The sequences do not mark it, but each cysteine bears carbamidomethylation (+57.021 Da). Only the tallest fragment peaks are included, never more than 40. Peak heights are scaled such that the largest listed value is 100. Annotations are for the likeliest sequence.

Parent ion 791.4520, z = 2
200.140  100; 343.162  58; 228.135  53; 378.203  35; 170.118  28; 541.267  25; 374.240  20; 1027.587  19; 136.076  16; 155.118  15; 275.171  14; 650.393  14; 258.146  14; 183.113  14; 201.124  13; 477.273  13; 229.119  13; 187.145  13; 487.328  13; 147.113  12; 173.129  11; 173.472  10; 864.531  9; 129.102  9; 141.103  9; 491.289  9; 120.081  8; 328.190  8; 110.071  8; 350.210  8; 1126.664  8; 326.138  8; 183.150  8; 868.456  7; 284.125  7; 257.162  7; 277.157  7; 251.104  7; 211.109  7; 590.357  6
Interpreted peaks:
  147.113 y1
  275.171 y2
  374.240 y3
  487.328 y4
  650.393 y5
  864.531 y6
  1027.587 y7
  1126.664 y8
  228.135 b2
  343.162 b3
  129.102 y1-H2O
  257.162 y2-H2O
  258.146 y2-NH3
  211.109 b2-NH3
  326.138 b3-NH3
  200.140 a2
  201.124 int ID-CO
  229.119 int ID
  277.157 int YI
  328.190 int DLV
  350.210 int YK(+86.04)-CO
  378.203 int YK(+86.04)
  477.273 int VYK(+86.04)
  491.289 int K(+86.04)YI
  541.267 int YK(+86.04)Y
  590.357 int LVYK(+86.04)
  136.076 imm. Y
Possible peptides:
1) NIDLVYK(+86.04)YIVQK (0.90)
Modified residues: hydroxyisobutyrylation on K7
Formula: C75H120N16O21
Monoisotopic mass: 1580.8814 Da
Bonds covered: 10 of 11
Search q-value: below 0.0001
From protein: Cytoplasmic dynein 1 light intermediate chain 1 (Dync1li1, Q8R1Q8)
Location: 292-303
Taxon: Mus musculus
Neutral mass: 1580.889 Da
Residues whose order the peaks leave open: N1-I2

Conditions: This sample is of Mus musculus origin. The protease used was trypsin. Acquisition details: instrument Q Exactive Plus, fragmentation HCD.